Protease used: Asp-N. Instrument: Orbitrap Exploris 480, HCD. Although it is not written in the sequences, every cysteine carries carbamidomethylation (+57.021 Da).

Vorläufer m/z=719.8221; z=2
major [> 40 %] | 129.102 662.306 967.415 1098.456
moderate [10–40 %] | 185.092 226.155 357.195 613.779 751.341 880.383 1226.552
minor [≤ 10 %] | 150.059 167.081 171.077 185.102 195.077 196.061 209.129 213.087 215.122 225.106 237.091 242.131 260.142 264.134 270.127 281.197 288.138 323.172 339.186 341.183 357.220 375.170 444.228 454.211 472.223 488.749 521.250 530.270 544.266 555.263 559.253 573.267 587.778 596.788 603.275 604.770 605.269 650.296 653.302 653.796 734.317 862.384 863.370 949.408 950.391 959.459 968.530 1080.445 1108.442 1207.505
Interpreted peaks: y1 at 150.06, y2 at 237.09, y4 at 521.25, y5 at 650.30, y6 at 751.34, y7 at 880.38, y8 at 967.42, y9 at 1098.46, y10 at 1226.55, y10²⁺ at 613.78, y11²⁺ at 662.31, b2 at 213.09, b3 at 341.18, b4 at 472.22, b5 at 559.25, y6-NH3 at 734.32, y8-H2O at 949.41, y8-NH3 at 950.39, y9-H2O at 1080.45, y10-H2O²⁺ at 604.77, y10-NH3²⁺ at 605.27, y11-H2O²⁺ at 653.30, y11-NH3²⁺ at 653.80, b2-H2O at 195.08, b3-H2O at 323.17, b4-H2O at 454.21, a2 at 185.09, a4 at 444.23, internal PK at 226.16, internal KM at 260.14, internal PKM at 357.20, internal PKMSE at 573.27
ID: DPKMSETERQSM
Estimated probability: 0.99
Mods: none
Formula: C56H95N17O23S2
Monoisotopic mass: 1437.6228 Da
Bond coverage: 10 of 11
Neutral mass: 1437.630 Da